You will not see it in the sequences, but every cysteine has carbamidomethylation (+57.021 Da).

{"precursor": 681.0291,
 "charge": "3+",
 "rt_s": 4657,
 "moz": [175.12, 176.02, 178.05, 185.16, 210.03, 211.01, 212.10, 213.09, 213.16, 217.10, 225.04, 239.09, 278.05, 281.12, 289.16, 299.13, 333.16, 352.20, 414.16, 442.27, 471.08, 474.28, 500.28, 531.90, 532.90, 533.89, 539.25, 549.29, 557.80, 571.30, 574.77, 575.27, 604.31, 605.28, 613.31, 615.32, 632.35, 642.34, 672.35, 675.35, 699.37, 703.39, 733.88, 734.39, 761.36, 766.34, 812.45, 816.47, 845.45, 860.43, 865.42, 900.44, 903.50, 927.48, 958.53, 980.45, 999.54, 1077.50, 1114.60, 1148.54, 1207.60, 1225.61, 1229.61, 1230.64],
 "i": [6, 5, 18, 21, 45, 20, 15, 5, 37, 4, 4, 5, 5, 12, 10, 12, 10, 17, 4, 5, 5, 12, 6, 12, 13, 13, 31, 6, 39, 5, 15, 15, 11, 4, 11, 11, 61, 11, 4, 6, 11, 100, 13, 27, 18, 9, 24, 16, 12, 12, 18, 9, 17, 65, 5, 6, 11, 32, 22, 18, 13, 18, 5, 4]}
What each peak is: y1 at 175.12, y3 at 289.16, y5 at 474.28, y7 at 632.35, y8 at 703.39, y8 2+ at 352.20, y9 at 816.47, y10 at 903.50, y12 at 1114.60, y12 2+ at 557.80, y13 2+ at 615.32, b4 at 442.27, b5 at 571.30, b6 at 642.34, b7 at 699.37, b8 at 812.45, b9 at 927.48, b12 at 1225.61, b12 2+ at 613.31, b15 2+ at 733.88, y11-H2O at 999.54, y12-NH3 2+ at 549.29, b12-H2O at 1207.60, b12-H2O 2+ at 604.31, prec-NH3 3+ at 675.35, internal PN at 212.10, internal DP at 213.09, internal PNS-H2O at 281.12, internal PNS at 299.13, internal DPNS at 414.16
Best hit: KLAEEAGIDPNSIAGTGKGGR
Probability correct: 99%
Modified residues: none; Chemical formula: C85H145N27O31; Precursor error: +2.7 ppm; Explained intensity: 55%; Bond coverage: 14 of 20; Observed mass: 2040.065 Da; Order not fixed by the main ion series: K1-E4, P10-N11, G17-K18

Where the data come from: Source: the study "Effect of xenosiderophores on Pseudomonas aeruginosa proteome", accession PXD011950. Derived from Pseudomonas aeruginosa PAO1. The study asks how Pseudomonas aeruginosa changes its proteome when it senses siderophores made by other microbes (xenosiderophores). PAO1 was grown under iron starvation with or without different xenosiderophores, and cell lysates were analysed by shotgun proteomics in biological triplicates. Recorded for this sample: strain: PAO1; material: cell lysate; medium: iron-starvation medium. Proteolysis: trypsin. Instrument | Q Exactive.